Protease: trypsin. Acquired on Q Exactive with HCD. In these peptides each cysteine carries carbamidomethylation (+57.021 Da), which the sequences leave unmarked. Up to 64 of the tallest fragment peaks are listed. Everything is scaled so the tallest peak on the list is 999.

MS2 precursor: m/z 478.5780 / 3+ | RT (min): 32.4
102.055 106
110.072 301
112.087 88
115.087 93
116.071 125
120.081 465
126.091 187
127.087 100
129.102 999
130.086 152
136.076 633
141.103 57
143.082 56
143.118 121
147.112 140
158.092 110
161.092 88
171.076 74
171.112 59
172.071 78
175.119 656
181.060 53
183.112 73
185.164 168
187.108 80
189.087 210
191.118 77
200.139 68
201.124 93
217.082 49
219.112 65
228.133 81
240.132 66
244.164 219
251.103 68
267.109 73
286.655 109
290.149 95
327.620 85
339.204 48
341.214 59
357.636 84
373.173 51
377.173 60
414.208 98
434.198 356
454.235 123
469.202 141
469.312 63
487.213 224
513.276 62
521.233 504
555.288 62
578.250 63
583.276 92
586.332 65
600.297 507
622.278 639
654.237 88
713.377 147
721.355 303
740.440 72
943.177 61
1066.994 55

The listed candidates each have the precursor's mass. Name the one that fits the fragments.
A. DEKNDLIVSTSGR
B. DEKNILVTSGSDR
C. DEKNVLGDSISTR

(B)
Matched b and y fragment ions: 3 for A, 11 for B and 3 for C.

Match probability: 99%
Interpreted peaks:
175.119 → y1
290.149 → y2
377.173 → y3
434.198 → y4
521.233 → y5
622.278 → y6
721.355 → y7
373.173 → b3
487.213 → b4
600.297 → b5
713.377 → b6
158.092 → y1-NH3
586.332 → y11-H2O++
469.202 → b4-H2O
583.276 → b5-NH3
217.082 → a2
469.312 → KNIL internal
102.055 → imm(E)
112.087 → imm(R-NH3)